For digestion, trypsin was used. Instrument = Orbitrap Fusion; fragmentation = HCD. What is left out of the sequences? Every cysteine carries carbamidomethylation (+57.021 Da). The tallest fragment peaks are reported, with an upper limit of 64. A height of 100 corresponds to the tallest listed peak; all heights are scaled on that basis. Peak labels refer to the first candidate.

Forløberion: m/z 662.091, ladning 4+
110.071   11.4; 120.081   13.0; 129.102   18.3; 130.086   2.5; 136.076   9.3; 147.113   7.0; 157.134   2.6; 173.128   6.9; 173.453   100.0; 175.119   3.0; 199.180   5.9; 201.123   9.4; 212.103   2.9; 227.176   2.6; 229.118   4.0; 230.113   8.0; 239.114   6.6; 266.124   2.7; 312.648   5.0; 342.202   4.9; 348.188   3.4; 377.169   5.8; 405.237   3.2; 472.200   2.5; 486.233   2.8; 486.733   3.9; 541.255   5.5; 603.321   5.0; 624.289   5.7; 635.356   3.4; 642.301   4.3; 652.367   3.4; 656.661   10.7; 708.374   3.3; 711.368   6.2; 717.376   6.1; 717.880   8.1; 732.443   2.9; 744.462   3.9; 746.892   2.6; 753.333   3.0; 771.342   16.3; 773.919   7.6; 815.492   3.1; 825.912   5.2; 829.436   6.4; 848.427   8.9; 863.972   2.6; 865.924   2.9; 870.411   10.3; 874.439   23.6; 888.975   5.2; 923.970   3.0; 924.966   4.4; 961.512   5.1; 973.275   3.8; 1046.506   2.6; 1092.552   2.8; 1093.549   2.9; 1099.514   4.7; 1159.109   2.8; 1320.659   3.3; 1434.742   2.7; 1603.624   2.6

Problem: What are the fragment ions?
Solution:
129.102: y1-H2O+
771.342: b6+
120.081: immonium F
110.071: immonium H
870.411: b7+
136.076: immonium Y
848.427: y7+
717.880: y12++ iso1
773.919: y13++
147.113: y1+
829.436: y14-NH3++
711.368: y6+
717.376: y12++
377.169: b6-H2O++
624.289: b5-H2O+
541.255: b4+
961.512: y8+
603.321: y10++
312.648: b5-H2O++
342.202: internal LLD
1099.514: b9+
642.301: b5+
348.188: y3+
1320.659: y11+
708.374: y12-H2O++
753.333: b6-H2O+
1093.549: y9+ iso1
486.233: b8++
1092.552: y9+
266.124: b2+
130.086: y1-NH3+

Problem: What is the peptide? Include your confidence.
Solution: HQFQTEVTQLLDLMIHSLYSNK
Estimated probability: 0.99

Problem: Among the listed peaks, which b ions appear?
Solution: b2, b4, b5, b6, b7, b8 and b9.

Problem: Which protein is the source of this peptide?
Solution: Chaperone protein HtpG (htpG, A0AA86AMI3, Sulfurospirillum multivorans), residues 4 to 25.